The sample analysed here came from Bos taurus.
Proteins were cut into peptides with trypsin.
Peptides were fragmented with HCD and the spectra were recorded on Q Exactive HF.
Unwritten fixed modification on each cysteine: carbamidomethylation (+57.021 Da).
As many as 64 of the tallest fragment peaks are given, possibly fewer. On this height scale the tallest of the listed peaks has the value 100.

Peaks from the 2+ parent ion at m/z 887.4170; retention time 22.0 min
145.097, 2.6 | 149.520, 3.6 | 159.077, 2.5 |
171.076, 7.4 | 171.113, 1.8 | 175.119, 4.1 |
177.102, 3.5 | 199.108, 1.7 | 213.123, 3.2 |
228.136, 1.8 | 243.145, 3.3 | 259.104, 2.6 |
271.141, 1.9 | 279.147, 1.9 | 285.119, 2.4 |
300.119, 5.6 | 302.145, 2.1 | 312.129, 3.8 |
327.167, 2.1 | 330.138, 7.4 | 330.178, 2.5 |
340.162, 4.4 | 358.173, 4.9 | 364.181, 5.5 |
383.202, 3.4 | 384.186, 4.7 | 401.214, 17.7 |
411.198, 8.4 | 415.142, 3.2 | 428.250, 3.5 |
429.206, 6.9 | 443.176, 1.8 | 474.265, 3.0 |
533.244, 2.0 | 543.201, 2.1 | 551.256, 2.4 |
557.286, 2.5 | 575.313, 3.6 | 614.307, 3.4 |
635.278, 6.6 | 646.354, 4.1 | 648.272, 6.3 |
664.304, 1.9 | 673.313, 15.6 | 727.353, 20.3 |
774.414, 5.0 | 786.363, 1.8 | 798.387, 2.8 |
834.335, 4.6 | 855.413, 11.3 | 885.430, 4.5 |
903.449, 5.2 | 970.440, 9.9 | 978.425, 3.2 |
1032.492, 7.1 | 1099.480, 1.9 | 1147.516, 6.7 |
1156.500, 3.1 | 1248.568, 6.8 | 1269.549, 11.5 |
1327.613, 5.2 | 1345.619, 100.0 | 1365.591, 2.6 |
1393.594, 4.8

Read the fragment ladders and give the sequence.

The 2+ precursor ion, m/z 887.4170, has neutral mass 1772.819 Da.

The y series goes from the C-terminus, and its starting value is water plus a proton (19.018):
y1 175.119: +156.101 = R
y? 474.265: +299.146 = possibly L/I + W (order not shown)
y? 575.313: +101.048 = T
y? 646.354: +71.041 = A
y? 774.414: +128.060 = Q
y? 903.449: +129.035 = E
y? 1032.492: +129.043 = E
y? 1147.516: +115.024 = D
y? 1248.568: +101.052 = T
y? 1345.619: +97.051 = P
Difference between MH+ and the last y ion: 428.21 = an unread stretch

b ladder as read from the N-terminus, with a proton (1.007) as the base:
b2 159.077: +158.070 = possibly A + S, or G + T (order not shown)
b? 330.138: +171.061 = possibly G + N (order not shown)
b? 429.206: +99.068 = V

Reading, N- to C-terminus: {158.070}{171.061}VPTDEEQAT{299.146}R (unresolved stretches are given as masses).

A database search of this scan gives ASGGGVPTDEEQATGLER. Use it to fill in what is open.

158.070 = AS (calculated 158.069)
171.061 = GGG (calculated 171.064)
299.146 = GLE (calculated 299.148)
Calculated mass 1772.818 Da; observed 1772.819 Da.

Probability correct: 99%
Annotated peaks:
m/z 1345.619: y12
m/z 401.214: a6
m/z 673.313: y12++
m/z 411.198: b6-H2O
m/z 330.138: b5
m/z 1032.492: y9
m/z 429.206: b6
m/z 1248.568: y11
m/z 1147.516: y10
m/z 1327.613: y12-H2O
m/z 903.449: y8
m/z 774.414: y7
m/z 358.173: internal-QATG
m/z 885.430: y8-H2O
m/z 646.354: y6
m/z 175.119: y1
m/z 312.129: b5-H2O
m/z 575.313: y5
m/z 474.265: y4
m/z 259.104: internal-SGGG
m/z 159.077: b2
m/z 302.145: a5
m/z 271.141: internal-GGGV
m/z 664.304: y12-H2O++
m/z 171.113: internal-GL
m/z 443.176: internal-PTDE
m/z 199.108: internal-PT